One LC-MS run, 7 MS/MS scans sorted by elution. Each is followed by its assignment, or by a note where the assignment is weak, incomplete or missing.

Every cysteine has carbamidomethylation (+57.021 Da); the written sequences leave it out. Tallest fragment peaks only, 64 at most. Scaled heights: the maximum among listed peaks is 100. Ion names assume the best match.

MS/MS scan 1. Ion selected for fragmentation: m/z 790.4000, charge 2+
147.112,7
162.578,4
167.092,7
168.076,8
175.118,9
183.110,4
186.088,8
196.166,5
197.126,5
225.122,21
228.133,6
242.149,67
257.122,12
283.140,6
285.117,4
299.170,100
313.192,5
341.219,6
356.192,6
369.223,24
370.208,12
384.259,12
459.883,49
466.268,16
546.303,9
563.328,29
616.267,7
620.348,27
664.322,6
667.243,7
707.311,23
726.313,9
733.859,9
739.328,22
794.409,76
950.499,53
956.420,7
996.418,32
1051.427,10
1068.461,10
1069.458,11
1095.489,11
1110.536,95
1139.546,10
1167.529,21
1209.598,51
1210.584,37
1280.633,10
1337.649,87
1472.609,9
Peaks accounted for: {"299.170": "b_3", "1110.536": "y_11", "1337.649": "y_14", "794.409": "y_8", "242.149": "b_2", "950.499": "y_10", "1209.598": "y_12", "1210.584": "b_13", "563.328": "y_5", "620.348": "y_6", "369.223": "y_3", "225.122": "b_2-NH3", "257.122": "int QGA", "370.208": "b_4", "1280.633": "y_13", "546.303": "y_5-NH3", "175.118": "y_1", "186.088": "int QG", "228.133": "int GAV", "356.192": "int QGAV"}
Potential peptides:
  LQGAVCGVSSGPPPPR with an M+1 precursor, 0.90
Organism: Homo sapiens | Neutral mass: 1578.785 Da (M+1 peak)

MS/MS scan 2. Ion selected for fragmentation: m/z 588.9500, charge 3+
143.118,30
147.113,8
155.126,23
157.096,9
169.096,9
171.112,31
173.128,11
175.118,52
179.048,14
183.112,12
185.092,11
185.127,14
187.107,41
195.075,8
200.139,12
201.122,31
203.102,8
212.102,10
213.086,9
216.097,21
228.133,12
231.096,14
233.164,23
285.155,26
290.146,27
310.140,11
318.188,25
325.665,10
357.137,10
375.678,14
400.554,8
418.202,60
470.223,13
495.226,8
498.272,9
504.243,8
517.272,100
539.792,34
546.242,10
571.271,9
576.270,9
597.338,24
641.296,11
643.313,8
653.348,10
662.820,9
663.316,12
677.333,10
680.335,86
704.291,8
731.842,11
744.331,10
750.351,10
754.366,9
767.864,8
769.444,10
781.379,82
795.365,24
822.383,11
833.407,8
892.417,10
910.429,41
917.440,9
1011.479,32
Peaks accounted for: {"517.272": "y_4", "680.335": "y_5", "781.379": "y_6", "418.202": "y_3", "175.118": "y_1", "910.429": "y_7", "1011.479": "y_8", "171.112": "b_2", "143.118": "a_2", "290.146": "y_2", "285.155": "b_3", "231.096": "int TE", "470.223": "int PSGN[Deamidated]L", "228.133": "int VQ", "200.139": "int VQ-CO", "663.316": "y_5-NH3", "185.092": "int PS", "731.842": "y_13-H2O(2+)", "641.296": "b_7", "892.417": "y_7-H2O", "212.102": "int NP", "357.137": "int PSGN[Deamidated]", "754.366": "b_8", "157.096": "int PS-CO", "213.086": "int TE-H2O", "571.271": "int PSGN[Deamidated]LT", "203.102": "int TE-CO"}
Potential peptides:
  VANPSGN[Deamidated]LTETYVQDR, 0.90
  VAN[Deamidated]PSGNLTETYVQDR, 0.10
Too few site-determining ions to place the modification firmly.
Organism: Homo sapiens | Neutral mass: 1763.828 Da

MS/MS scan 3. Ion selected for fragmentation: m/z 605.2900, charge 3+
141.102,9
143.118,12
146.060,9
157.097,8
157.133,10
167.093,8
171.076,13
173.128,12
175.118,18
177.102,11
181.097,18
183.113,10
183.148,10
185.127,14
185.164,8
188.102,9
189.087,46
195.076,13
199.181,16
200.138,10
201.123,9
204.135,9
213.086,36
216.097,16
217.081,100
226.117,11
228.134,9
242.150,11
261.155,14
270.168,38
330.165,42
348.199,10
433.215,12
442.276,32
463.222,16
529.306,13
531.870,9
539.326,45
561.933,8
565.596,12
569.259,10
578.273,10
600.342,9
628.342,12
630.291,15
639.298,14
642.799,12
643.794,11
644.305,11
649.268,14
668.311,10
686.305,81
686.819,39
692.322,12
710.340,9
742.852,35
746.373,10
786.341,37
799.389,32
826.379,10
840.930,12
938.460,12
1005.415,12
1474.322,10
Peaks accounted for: {"217.081": "b_2", "686.305": "y_11(2+)", "189.087": "a_2", "330.165": "b_3", "786.341": "y_6", "742.852": "y_12(2+)", "799.389": "y_13(2+)", "175.118": "y_1", "649.268": "y_5", "639.298": "b_11-NH3(2+)", "642.799": "y_10(2+)", "578.273": "y_9(2+)", "569.259": "y_9-H2O(2+)"}
Potential peptides:
  SELLSQ[Deamidated]LQQHEEESR, 0.90
  SELLSQLQ[Deamidated]QHEEESR, 0.05
Too few site-determining ions to place the modification firmly.
Organism: Homo sapiens | Neutral mass: 1812.848 Da

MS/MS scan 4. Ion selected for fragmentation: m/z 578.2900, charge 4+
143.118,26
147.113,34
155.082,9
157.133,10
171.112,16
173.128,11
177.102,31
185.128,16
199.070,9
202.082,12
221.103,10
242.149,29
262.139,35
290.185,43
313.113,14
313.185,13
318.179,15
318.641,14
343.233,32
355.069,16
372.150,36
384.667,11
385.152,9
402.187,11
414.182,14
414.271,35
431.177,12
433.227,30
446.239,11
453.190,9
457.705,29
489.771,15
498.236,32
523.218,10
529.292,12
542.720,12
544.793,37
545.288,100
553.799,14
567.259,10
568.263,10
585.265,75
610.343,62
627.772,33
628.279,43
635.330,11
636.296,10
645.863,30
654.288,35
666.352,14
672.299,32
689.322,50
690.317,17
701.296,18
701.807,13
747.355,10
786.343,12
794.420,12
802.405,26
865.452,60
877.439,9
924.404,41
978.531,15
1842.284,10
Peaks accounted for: {"545.288": "y_10-NH3(2+)", "610.343": "y_11(2+)", "865.452": "y_8", "544.793": "y_10-H2O(2+)", "414.271": "y_4", "147.113": "y_1", "343.233": "y_3", "433.227": "y_8(2+)", "645.863": "y_12(2+)", "978.531": "y_9", "489.771": "y_9(2+)", "666.352": "y_6", "553.799": "y_10(2+)", "313.185": "int QAI", "529.292": "y_5", "794.420": "y_7"}
Potential peptides:
  [Acetyl]-M[Oxidation]WDLSSNQAIQIAQHDAPVK, 0.90
Organism: Homo sapiens | Neutral mass: 2309.131 Da

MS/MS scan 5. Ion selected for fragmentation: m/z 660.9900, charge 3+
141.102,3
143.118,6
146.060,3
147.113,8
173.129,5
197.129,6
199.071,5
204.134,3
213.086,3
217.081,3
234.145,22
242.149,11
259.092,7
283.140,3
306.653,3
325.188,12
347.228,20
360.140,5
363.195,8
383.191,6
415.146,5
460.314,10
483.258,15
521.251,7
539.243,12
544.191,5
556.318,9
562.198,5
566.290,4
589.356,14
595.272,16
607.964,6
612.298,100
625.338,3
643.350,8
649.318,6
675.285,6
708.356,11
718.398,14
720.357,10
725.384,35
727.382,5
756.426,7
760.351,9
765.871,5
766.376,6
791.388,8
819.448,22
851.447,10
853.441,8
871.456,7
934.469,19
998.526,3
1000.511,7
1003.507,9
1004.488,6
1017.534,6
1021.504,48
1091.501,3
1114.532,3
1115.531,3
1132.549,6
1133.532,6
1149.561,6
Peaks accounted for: {"1021.504": "y_9", "234.145": "y_2", "819.448": "y_7", "347.228": "y_3", "934.469": "y_8", "589.356": "y_5", "718.398": "y_6", "460.314": "y_4", "147.113": "y_1", "766.376": "y_14-H2O(2+)", "1004.488": "y_9-NH3", "1149.561": "y_10", "360.140": "int TEE"}
Potential peptides:
  [Carbamyl]-M[Oxidation]QLSAELQSDTEEILSK, 0.90
Organism: Homo sapiens | Neutral mass: 1979.948 Da

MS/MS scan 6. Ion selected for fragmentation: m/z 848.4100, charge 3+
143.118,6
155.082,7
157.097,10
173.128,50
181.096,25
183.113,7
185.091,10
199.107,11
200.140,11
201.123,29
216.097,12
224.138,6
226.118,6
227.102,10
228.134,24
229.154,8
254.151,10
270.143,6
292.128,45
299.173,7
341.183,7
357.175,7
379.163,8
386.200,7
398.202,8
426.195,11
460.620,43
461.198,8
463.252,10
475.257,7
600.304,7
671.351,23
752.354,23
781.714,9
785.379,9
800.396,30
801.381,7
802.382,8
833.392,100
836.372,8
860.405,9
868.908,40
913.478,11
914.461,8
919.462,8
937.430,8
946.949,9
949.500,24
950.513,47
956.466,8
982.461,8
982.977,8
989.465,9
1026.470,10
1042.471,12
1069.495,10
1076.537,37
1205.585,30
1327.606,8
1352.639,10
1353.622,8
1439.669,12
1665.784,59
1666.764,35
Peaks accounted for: {"833.392": "y_15(2+)", "1665.784": "y_15", "173.128": "a_2", "292.128": "int YQ", "868.908": "y_16(2+)", "1076.537": "y_10", "800.396": "y_8", "1205.585": "y_11", "201.123": "b_2", "228.134": "int AGV", "671.351": "y_7", "216.097": "int QS", "1439.669": "y_13", "913.478": "y_9", "199.107": "int PE-CO", "1352.639": "y_12", "227.102": "int PE", "157.097": "int GV", "463.252": "y_5", "946.949": "y_18(2+)", "860.405": "b_9-NH3", "956.466": "b_10-H2O", "379.163": "int YQS", "982.461": "y_19(2+)", "299.173": "int AGVA", "600.304": "y_6", "183.113": "b_2-H2O"}
Potential peptides:
  SLYQSAGVAPESFEYIEAHGTGTK with an M+1 precursor, 0.90
Organism: Homo sapiens | Neutral mass: 2542.208 Da (M+1 peak)

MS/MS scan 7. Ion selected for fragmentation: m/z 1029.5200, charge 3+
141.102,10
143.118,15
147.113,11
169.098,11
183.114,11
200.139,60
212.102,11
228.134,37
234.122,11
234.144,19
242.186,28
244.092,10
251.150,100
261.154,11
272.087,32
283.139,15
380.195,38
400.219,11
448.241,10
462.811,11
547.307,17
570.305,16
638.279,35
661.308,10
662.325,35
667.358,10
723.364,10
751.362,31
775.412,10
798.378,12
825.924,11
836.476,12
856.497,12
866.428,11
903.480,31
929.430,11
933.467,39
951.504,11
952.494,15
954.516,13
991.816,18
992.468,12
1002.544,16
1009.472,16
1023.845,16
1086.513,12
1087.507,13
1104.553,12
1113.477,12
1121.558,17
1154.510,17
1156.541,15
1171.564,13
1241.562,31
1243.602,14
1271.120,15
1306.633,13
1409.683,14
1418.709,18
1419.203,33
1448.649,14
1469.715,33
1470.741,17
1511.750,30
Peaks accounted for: {"251.150": "b_2", "380.195": "b_3", "638.279": "b_5", "662.325": "y_6", "903.480": "y_8", "751.362": "b_6", "234.144": "y_2", "547.307": "y_5", "1121.558": "b_9", "1002.544": "y_9", "570.305": "y_10(2+)", "1409.683": "y_24-NH3(2+)", "147.113": "y_1", "723.364": "a_6", "775.412": "y_7", "448.241": "y_4"}
Potential peptides:
  LHEEEIQELQAQIQEQHVQIDVDVSK with an M+1 precursor, 0.45
  LHEEEIQELQ[Deamidated]AQIQEQHVQIDVDVSK, 0.15
  LHEEEIQELQAQ[Deamidated]IQEQHVQIDVDVSK, 0.10
  LHEEEIQELQAQIQ[Deamidated]EQHVQIDVDVSK, 0.10
Neutral mass: 3085.538 Da (M+1 peak)

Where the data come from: Sample organism: Homo sapiens. Sample details: strain: U2OS; material: whole cell lysate; method: SILAC (light vs heavy arginine), Q Exactive Top10 DDA. Enzymatic digestion was performed using trypsin. Ions fragmented via HCD.